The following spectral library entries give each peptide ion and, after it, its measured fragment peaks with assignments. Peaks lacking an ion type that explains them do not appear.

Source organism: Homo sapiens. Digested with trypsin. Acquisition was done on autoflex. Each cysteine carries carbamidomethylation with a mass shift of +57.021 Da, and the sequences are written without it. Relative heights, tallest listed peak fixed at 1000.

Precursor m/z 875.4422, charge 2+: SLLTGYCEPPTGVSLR
(314.209) 68 b3; (375.234) 151 y3; (415.252) 91 b4; (454.259) 106 b5-H2O; (472.276) 107 b5;
(607.345) 130 a6; (635.349) 93 b6; (718.850) 124 y13(2+); (775.386) 114 y14(2+); (826.479) 1000 y8;
(866.424) 73 parent-H2O(2+); (924.400) 60 b8; (937.507) 80 y9-H2O; (955.517) 231 y9; (1115.551) 271 y10;
(1335.630) 174 y12
Probability: 99%

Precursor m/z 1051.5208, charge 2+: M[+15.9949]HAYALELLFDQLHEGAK
(285.101) 242 b2; (590.241) 1000 b5; (654.362) 196 y6; (782.423) 315 y7; (897.443) 211 y8;
(945.439) 122 b8; (1019.518) 615 parent-CH4SO(2+); (1020.027) 850 parent-CH4SO(2+) iso1; (1044.493) 199 y9; (1205.601) 278 b10;
(1270.668) 153 y11; (1583.849) 104 y14
Probability: 98%

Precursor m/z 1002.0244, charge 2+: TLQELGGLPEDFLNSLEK
(276.151) 97 y2; (343.192) 102 b3; (455.207) 108 b4-NH3; (472.238) 314 b4; (476.276) 79 y4;
(557.325) 85 a5; (567.319) 73 b5-H2O; (585.322) 420 b5; (596.297) 81 y10(2+); (642.347) 87 b6;
(681.357) 99 y12(2+); (699.369) 303 b7; (703.394) 99 y6; (784.453) 333 a8; (794.430) 167 b8-H2O;
(812.451) 1000 b8; (850.459) 84 y7; (886.444) 98 y16-NH3(2+); (894.942) 152 y16(2+); (965.485) 117 y8;
(993.004) 65 parent-H2O(2+); (1191.594) 465 y10; (1418.707) 73 y13
Probability: 99%